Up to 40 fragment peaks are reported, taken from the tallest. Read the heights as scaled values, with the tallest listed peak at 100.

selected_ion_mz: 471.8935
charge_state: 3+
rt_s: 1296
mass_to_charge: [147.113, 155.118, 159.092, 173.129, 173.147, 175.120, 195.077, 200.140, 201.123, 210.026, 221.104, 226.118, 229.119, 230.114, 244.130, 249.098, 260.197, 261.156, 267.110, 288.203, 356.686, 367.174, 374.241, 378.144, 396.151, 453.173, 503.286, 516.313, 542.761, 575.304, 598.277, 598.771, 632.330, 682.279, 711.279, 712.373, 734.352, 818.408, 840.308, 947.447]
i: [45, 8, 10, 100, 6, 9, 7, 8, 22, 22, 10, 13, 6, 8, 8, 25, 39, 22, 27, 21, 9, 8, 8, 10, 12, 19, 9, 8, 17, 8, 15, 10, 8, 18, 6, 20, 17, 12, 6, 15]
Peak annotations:
m/z 147.113: y1 +K
m/z 261.156: y2 +N
m/z 374.241: y3 +L
m/z 503.286: y4 +E
m/z 632.330: y5 +E
m/z 818.408: y6 +W
m/z 947.447: y7 +E
m/z 542.761: y8 2+ +H
m/z 201.123: b2 +TV
m/z 244.130: y2-NH3
m/z 598.277: y9-H2O 2+
m/z 598.771: y9-NH3 2+
m/z 173.129: a2
m/z 229.119: int VE
m/z 249.098: int EH-H2O
m/z 267.110: int EH
m/z 378.144: int EHE-H2O
m/z 396.151: int EHE
m/z 159.092: imm(W)
Match: TVEHEWEELNK
How sure: 0.99
PTMs: none
Elemental formula: C62H92N16O22
Calculated mass: 1412.6572 Da
Intensity explained: 58%
Bond coverage: 9 of 10
Measured neutral mass: 1412.659 Da

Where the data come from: Experimental condition: organism: Plasmodium falciparum; strain: NF54; extract: streptavidin pull-down of biotinylated proteins; method: nanoLC-MS/MS Orbitrap Exploris 480 DDA positive mode. The sample was digested using trypsin. Peptides were fragmented with HCD.